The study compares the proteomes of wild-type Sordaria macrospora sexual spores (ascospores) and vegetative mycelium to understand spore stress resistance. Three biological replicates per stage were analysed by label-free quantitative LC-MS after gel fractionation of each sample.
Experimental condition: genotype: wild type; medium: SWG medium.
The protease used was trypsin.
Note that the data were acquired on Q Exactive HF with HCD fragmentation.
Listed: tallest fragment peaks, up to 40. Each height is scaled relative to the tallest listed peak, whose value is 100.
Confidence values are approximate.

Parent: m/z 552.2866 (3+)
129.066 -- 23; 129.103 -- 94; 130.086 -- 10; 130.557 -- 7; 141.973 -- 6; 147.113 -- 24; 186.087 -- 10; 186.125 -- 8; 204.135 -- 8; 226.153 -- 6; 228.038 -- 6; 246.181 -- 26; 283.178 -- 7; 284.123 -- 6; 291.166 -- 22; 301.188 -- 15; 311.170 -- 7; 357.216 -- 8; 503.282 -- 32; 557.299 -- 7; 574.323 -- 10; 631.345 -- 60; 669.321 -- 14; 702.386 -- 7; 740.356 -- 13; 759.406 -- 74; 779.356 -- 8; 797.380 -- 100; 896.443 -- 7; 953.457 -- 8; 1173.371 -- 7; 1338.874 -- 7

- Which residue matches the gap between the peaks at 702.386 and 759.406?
  gap=57.020; residue=glycine (G); residue mass=57.021

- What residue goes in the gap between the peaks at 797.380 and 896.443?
  Delta = 99.063; match: valine (V) (residue mass 99.068).

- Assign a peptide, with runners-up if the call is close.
  KPEGEAGAGVGAGAGAEVK, probability 99%

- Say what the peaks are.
  129.066: int(AG), 129.103: y1-H2O, 130.086: y1-NH3, 147.113: y1, 186.087: int(GAG), 226.153: b2, 246.181: y2, 284.123: int(PEG), 357.216: y3-H2O, 503.282: y5, 557.299: y6-NH3, 574.323: y6, 631.345: y7, 669.321: b7, 702.386: y8, 740.356: b8, 759.406: y9, 779.356: b9-H2O, 797.380: b9, 896.443: b10, 953.457: b11

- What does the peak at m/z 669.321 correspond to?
  Assignment for m/z 669.321: b7, i.e. the first 7 residues (KPEGEAG), charge 1+.

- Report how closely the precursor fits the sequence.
  Error +3.5 ppm vs. calculated m/z 552.2847.

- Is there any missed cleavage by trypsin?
  Zero missed sites.

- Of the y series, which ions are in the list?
  y1, y2, y5, y6, y7, y8 and y9.